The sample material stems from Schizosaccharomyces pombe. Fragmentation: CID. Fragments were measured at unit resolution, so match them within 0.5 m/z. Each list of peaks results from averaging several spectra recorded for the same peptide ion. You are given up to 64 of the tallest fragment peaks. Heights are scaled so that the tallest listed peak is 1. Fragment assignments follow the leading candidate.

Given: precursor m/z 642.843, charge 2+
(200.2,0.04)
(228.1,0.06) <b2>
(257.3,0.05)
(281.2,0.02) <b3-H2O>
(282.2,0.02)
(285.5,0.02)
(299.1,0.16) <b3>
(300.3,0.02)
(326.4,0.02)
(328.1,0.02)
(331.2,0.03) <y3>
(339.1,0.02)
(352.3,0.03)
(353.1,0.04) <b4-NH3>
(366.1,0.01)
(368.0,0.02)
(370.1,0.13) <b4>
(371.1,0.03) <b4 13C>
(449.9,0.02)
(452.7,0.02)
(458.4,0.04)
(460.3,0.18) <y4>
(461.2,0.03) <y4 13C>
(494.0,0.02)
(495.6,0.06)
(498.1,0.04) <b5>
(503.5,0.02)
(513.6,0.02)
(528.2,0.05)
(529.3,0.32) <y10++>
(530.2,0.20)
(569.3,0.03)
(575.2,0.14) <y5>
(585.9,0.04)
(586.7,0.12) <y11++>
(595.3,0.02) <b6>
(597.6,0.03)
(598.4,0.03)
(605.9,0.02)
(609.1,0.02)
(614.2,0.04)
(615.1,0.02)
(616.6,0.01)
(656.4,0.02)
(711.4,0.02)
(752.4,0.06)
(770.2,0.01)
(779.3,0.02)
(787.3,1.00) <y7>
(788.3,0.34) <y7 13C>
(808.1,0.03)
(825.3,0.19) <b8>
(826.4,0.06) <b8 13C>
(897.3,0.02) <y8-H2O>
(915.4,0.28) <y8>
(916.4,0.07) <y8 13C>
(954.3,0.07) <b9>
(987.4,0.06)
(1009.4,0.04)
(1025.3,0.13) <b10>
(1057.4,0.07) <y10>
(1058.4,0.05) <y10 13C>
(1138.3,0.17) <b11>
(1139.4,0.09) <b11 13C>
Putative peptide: LNAAKPDDEAIK [0.99]
Elemental formula: C55H93N15O20
Bond coverage: 11 of 11
Order not shown by the fragments: none